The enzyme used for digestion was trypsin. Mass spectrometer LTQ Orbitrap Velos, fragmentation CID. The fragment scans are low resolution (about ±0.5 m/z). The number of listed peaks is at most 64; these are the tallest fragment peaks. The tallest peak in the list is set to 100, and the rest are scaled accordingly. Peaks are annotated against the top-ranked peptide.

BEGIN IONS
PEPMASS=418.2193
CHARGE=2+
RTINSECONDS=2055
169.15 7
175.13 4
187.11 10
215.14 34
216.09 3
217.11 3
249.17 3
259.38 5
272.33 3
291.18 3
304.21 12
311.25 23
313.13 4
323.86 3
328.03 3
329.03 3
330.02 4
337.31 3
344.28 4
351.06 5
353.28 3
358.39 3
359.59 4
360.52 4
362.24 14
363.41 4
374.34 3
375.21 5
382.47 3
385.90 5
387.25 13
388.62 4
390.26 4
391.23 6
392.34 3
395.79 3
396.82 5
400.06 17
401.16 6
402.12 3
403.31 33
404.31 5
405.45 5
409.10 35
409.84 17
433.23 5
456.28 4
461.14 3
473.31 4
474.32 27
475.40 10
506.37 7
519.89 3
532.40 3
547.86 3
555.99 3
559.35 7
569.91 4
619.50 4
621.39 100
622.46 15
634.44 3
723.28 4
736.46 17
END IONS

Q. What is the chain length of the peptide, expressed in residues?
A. It has 7 residues.

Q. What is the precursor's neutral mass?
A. The neutral mass is 834.424 Da, from (m/z − 1.00728) × 2.

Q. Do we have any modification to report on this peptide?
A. No reportable modification.

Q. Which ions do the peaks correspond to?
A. {"175.13": "y1", "304.21": "y2", "403.31": "y3", "474.32": "y4", "621.39": "y5", "311.25": "y5++", "736.46": "y6", "215.14": "b2", "362.24": "b3", "433.23": "b4", "532.40": "b5", "456.28": "y4-H2O", "344.28": "b3-H2O", "187.11": "a2", "409.10": "p-H2O++", "363.41": "b3 isotope", "404.31": "y3 isotope", "475.40": "y4 isotope", "622.46": "y5 isotope"}

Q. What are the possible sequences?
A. VDFAVER
Certainty: near certain

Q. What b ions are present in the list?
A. b2, b3, b4 and b5.

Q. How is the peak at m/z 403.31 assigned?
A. The annotation at m/z 403.31 is y3, which stands for the last 3 residues (VER), charge 1+.

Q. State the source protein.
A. Arginine decarboxylase (HDF16_002720, A0A7W7ZDP8, Granulicella aggregans), residues 132 to 138 (shared; other genes: 1).

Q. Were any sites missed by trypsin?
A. Missed sites: 0.